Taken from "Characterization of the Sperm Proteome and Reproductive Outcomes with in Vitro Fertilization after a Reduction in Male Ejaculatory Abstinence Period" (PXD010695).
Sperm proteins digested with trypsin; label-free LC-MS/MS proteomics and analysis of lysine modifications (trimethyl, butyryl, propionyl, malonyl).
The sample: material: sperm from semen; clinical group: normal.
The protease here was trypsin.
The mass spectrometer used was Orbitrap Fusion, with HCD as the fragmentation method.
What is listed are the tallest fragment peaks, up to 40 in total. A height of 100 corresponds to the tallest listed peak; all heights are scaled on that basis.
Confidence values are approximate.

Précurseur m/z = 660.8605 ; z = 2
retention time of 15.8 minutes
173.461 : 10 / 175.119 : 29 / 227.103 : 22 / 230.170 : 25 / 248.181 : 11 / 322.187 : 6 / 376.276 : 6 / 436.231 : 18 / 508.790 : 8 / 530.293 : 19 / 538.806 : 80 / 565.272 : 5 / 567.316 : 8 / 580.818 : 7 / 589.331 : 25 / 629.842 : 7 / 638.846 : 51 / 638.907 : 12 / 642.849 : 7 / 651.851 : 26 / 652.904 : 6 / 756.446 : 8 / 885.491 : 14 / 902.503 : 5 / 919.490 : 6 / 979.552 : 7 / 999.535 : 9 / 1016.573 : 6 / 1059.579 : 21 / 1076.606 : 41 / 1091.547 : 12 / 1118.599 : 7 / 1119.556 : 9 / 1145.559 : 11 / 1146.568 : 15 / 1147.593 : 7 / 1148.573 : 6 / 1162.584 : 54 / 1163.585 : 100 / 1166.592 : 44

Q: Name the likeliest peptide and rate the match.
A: (+42.01)-TTPGK(+229.16)ENFR
Confidence in the match: near certain

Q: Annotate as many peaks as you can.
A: {"y7^2": 538.806, "y7": 1076.606, "y1": 175.119, "precursor-18^2": 651.851, "intact tag": 230.170, "y8^2": 589.331, "b2-18": 227.103, "y7-17": 1059.579, "y7-17^2": 530.293, "y3": 436.231, "b6": 885.491, "b7": 999.535, "b5": 756.446, "y6": 979.552, "y8-17^2": 580.818, "y2": 322.187, "y4": 565.272}

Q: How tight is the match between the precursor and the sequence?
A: Expected m/z 660.8591; deviation +2.1 ppm.

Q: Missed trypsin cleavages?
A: The number of missed sites is 1: after K5.